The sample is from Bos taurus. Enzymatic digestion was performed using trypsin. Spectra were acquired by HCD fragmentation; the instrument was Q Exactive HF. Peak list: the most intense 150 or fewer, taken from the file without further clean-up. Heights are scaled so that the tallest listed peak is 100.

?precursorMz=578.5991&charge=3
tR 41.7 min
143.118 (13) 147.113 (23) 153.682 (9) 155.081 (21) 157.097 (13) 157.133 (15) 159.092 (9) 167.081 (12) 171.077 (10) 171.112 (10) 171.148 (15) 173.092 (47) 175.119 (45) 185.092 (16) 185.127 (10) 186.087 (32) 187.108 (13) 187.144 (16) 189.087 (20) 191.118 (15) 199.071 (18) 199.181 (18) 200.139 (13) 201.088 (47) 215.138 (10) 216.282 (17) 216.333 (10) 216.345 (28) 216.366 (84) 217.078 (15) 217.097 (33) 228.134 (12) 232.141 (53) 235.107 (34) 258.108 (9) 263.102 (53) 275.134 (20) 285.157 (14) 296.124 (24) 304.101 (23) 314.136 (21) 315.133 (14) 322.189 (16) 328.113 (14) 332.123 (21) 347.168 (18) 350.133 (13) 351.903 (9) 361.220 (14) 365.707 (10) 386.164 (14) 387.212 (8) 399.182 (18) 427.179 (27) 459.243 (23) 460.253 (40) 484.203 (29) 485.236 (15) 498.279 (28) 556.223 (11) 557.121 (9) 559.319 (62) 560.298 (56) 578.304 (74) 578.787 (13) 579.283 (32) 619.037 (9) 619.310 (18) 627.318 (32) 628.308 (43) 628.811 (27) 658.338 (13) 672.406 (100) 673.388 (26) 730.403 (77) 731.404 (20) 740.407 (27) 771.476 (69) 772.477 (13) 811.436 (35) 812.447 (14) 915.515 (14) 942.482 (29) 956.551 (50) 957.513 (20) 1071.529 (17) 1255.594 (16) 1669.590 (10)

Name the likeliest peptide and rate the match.
FDSEPSEMALEHSVR
Reliability: confident

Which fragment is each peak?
[(263.10, "b2"), (175.12, "y1"), (628.31, "y11^2"), (811.44, "y7"), (235.11, "a2"), (627.32, "y5"), (942.48, "y8"), (498.28, "y4"), (628.81, "y11^2 isotope"), (740.41, "y6"), (296.12, "internal-SEP-H2O"), (314.14, "internal-SEP"), (332.12, "b3-H2O"), (619.31, "y11-H2O^2"), (1071.53, "y9"), (1255.59, "y11"), (361.22, "y3"), (350.13, "b3")]
Further peaks fit a co-eluting peptide: AEGQVLVLDGR/2 at m/z 578.82, with b2 201.09, y2 232.14, b3 258.11, y3 347.17, b4 386.16, y4 460.25, b5 485.24, y5 559.32, y6 672.41, y7 771.48, y9 956.55